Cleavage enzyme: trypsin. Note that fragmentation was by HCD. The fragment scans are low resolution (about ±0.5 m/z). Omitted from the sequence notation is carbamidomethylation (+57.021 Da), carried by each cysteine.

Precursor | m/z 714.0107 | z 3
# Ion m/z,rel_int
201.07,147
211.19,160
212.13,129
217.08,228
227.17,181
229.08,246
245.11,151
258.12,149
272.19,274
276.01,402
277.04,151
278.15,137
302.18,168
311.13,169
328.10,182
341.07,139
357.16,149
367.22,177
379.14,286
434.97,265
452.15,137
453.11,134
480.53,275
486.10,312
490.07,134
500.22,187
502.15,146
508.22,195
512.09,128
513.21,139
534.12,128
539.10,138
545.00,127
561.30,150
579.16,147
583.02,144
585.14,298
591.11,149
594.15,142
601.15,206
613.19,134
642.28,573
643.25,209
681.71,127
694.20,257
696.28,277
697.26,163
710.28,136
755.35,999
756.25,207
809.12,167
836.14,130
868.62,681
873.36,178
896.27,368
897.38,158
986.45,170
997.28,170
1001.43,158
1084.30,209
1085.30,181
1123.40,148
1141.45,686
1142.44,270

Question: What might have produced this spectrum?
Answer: M(ox)QPLVGIIMGSTSDWETMK
P(correct): 99%

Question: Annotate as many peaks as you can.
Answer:
379.14 y3+
508.22 y4+
694.20 y5+
896.27 y7+
1084.30 y9+
1141.45 y10+
276.01 b2+
486.10 b4+
585.14 b5+
642.28 b6+
755.35 b7+
868.62 b8+
500.22 b9++
643.25 b6+ isotope
756.25 b7+ isotope
897.38 y7+ isotope
1085.30 y9+ isotope
1142.44 y10+ isotope

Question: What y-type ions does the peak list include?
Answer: y3, y4, y5, y7, y9 and y10.

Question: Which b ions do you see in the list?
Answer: b2, b4, b5, b6, b7, b8 and b9.